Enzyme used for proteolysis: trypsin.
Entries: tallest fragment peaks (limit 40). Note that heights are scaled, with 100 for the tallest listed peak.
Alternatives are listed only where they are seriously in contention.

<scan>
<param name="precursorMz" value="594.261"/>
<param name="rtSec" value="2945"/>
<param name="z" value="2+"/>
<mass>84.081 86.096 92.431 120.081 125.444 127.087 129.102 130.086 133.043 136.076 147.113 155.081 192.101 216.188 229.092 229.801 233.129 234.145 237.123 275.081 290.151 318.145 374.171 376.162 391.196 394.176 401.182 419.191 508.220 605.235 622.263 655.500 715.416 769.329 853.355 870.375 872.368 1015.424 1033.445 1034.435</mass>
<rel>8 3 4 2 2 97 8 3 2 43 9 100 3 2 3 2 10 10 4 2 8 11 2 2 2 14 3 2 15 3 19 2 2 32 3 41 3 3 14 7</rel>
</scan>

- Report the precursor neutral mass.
  Mass (neutral) 1186.507 Da, computed as (m/z − 1.00728) × 2.

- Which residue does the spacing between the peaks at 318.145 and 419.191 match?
  The interval measures 101.046 and matches threonine (T), residue mass 101.048.

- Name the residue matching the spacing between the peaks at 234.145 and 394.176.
  For a gap of 160.031, the match is cysteine (C) with carbamidomethylation, with residue mass 160.031.

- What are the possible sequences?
  1) GPYTFNNC(+57.02)SK - high, 99%

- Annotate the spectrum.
  84.08 imm(K-17), 120.08 imm(F), 127.09 a2, 129.10 y1-18, 130.09 y1-17, 133.04 imm(C(cam)), 136.08 imm(Y), 147.11 y1, 155.08 b2, 229.09 internal-NN, 234.15 y2, 275.08 internal-NC(+57.02), 290.15 a3, 318.15 b3, 376.16 y3-18, 391.20 a4, 394.18 y3, 401.18 b4-18, 419.19 b4, 508.22 y4, 605.24 y5-17, 622.26 y5, 769.33 y6, 853.36 y7-17, 870.38 y7, 1015.42 y8-18, 1033.45 y8

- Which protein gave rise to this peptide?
  Ni/Fe hydrogenase (AA973_03450, A0A1A9H947, Helicobacter pylori), residues 292 to 301; number of other genes with the same peptide: 31.

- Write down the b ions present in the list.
  b2, b3 and b4.